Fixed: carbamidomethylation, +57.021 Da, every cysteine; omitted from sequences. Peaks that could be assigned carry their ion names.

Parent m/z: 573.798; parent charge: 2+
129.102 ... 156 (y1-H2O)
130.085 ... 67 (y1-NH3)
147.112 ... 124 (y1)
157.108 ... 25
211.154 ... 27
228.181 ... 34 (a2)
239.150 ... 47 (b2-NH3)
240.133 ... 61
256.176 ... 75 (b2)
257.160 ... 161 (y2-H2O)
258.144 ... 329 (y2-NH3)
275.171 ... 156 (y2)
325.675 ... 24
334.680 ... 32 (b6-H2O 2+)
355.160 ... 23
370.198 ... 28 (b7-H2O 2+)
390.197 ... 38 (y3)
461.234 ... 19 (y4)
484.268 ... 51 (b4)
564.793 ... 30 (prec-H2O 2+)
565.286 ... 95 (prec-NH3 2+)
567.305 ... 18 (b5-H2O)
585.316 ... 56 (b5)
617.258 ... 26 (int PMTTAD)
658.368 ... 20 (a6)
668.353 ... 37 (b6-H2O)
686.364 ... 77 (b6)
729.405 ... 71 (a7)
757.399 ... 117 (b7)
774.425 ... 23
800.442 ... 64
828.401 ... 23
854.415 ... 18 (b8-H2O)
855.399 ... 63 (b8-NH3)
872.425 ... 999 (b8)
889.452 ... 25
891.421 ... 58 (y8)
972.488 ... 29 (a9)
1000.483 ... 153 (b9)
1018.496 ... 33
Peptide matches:
  RVPMTTADQK [high, 99%]
Modified residues: none | Elemental formula: C47H83N15O16S | Monoisotopic mass: 1145.5863 Da | Intensity explained: 91% | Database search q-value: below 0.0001 | Neutral mass: 1145.581 Da

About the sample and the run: Species sampled: Flavobacterium johnsoniae UW101. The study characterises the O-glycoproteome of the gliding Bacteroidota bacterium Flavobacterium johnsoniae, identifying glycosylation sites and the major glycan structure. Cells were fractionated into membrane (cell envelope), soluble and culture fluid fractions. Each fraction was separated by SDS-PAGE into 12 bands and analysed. Proteins were digested with trypsin. Acquisition was done on Orbitrap Fusion Lumos.